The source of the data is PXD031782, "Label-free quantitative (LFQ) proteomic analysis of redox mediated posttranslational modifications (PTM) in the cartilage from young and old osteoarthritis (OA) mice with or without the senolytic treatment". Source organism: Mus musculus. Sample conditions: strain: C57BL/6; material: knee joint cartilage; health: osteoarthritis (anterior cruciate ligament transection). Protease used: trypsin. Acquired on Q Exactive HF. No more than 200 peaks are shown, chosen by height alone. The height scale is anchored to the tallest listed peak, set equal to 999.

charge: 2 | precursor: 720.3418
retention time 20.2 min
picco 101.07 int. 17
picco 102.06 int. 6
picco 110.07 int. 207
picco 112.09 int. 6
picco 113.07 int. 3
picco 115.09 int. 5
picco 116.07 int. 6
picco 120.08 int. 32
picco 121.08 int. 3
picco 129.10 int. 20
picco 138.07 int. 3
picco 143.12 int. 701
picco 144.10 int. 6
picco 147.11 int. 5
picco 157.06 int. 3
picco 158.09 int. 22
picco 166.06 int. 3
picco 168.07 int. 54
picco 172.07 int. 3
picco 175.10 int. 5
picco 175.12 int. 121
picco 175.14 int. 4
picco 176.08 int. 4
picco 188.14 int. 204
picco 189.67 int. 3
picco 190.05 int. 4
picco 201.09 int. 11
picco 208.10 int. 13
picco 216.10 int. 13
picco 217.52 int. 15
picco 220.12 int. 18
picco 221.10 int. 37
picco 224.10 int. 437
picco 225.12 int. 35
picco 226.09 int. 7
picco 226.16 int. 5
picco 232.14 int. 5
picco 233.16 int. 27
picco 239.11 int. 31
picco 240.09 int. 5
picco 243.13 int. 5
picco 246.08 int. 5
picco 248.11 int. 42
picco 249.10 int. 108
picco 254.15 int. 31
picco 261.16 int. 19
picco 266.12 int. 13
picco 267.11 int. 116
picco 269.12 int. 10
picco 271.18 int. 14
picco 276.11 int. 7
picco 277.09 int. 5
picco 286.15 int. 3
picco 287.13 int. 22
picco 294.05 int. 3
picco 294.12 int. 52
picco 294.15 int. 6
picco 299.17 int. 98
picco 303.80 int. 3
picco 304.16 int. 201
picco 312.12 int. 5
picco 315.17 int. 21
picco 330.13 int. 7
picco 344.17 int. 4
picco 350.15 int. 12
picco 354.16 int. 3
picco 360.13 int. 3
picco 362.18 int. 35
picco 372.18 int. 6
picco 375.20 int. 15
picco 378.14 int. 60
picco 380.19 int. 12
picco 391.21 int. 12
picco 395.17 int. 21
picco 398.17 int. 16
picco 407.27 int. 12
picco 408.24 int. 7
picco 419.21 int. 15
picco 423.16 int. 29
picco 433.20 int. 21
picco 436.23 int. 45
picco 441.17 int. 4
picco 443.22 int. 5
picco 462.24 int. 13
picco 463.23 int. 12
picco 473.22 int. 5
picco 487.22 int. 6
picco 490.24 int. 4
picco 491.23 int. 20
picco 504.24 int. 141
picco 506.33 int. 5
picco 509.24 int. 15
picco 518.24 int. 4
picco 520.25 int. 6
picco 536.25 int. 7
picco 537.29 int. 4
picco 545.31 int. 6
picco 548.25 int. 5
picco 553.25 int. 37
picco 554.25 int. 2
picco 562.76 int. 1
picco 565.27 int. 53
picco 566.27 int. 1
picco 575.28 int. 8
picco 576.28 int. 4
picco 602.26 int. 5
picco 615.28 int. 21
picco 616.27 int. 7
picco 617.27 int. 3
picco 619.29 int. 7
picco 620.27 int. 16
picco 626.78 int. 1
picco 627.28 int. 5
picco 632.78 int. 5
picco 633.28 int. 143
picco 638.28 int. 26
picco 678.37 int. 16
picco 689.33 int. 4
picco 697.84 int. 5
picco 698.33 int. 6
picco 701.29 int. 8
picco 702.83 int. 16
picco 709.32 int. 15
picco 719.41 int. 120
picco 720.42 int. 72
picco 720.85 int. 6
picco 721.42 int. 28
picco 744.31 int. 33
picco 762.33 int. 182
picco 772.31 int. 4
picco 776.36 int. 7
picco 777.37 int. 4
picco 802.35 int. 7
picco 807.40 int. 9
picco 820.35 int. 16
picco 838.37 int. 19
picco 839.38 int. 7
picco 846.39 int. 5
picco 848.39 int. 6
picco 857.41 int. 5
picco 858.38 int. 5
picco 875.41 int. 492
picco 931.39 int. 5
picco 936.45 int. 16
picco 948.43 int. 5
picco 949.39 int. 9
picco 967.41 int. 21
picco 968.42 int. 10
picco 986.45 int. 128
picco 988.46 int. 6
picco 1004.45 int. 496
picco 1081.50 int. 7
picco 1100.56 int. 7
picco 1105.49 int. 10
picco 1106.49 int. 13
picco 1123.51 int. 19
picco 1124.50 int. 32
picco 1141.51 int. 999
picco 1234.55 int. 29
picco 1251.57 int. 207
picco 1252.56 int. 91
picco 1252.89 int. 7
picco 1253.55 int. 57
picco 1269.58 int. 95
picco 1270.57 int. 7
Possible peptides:
1. [Carbamidomethyl]-IQHELEEAEER - low, 45%
2. [Carbamidomethyl]-LQHELEEAEER - low, 45%
Leucine and isoleucine cannot be told apart here.
Matched peaks for the leading candidate: 101.07 = Q immonium, 102.06 = E immonium, 110.07 = H immonium, 112.09 = R-NH3 immonium, 143.12 = a1, 158.09 = y1-NH3, 175.12 = y1, 201.09 = internal-EA, 225.12 = internal-EL-H2O, 239.11 = internal-HE-CO, 243.13 = internal-EL, 249.10 = internal-HE-H2O, 266.12 = internal-QH, 267.11 = internal-HE, 271.18 = a2, 286.15 = y2-H2O, 287.13 = y2-NH3, 299.17 = b2, 304.16 = y2, 312.12 = internal-EEA-H2O, 330.13 = internal-EEA, 354.16 = internal-ELE-H2O, 362.18 = internal-HEL-H2O, 372.18 = internal-ELE, 380.19 = internal-HEL, 395.17 = internal-QHE, 408.24 = a3, 419.21 = b3-NH3, 433.20 = y3, 436.23 = b3, 504.24 = y4, 509.24 = internal-HELE, 548.25 = b4-NH3, 565.27 = b4, 615.28 = y5-H2O, 626.78 = y10-NH3^2, 633.28 = y5, 744.31 = y6-H2O, 762.33 = y6, 807.40 = b6, 858.38 = y7-NH3, 875.41 = y7, 936.45 = b7, 986.45 = y8-H2O, 1004.45 = y8, 1123.51 = y9-H2O, 1141.51 = y9, 1251.57 = y10-H2O, 1269.58 = y10, 1270.57 = y10+i